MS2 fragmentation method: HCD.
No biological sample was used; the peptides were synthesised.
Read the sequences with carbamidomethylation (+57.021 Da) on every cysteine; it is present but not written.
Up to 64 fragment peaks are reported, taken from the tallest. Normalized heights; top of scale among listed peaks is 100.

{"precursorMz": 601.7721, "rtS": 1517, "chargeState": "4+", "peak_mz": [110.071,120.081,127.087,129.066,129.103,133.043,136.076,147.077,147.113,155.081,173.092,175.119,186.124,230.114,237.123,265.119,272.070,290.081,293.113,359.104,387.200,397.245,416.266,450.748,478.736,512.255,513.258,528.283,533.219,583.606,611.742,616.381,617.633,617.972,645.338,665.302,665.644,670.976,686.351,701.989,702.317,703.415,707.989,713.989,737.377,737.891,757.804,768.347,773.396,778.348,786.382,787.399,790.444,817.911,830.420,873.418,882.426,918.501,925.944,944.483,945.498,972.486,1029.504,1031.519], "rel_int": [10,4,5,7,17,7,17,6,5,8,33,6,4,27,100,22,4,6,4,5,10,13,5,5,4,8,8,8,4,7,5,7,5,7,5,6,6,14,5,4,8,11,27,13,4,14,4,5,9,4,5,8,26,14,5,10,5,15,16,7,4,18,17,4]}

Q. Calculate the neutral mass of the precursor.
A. That works out to 2403.059 Da: (m/z − 1.00728) × 4.

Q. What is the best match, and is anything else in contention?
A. TYECSECGKSFHQSSSLLQR
Reliability: 99%

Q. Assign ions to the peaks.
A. 110.071 (imm(H)), 120.081 (imm(F)), 133.043 (imm(C(cam))), 136.076 (imm(Y)), 175.119 (y1), 186.124 (int GK), 237.123 (a2), 265.119 (b2), 272.070 (int EC-18), 290.081 (int EC), 293.113 (int YE), 416.266 (y3), 450.748 (y8-18^2), 528.283 (y9^2), 616.381 (y5), 617.633 (y16^3), 617.972 (y16^3 iso1), 645.338 (y11^2), 670.976 (y17^3), 703.415 (y6), 713.989 (y18^3), 737.891 (y13^2), 768.347 (y19^3), 790.444 (y7), 817.911 (y14^2), 873.418 (y15-18^2), 882.426 (y15^2), 918.501 (y8), 925.944 (y16^2)

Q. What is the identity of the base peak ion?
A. The signal at m/z 237.123 is annotated a2: the first 2 residues (TY), charge 1+, minus CO.

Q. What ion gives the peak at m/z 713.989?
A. m/z: 713.989 | Ion: y18^3 | Description: the last 18 residues (ECSECGKSFHQSSSLLQR), charge 3+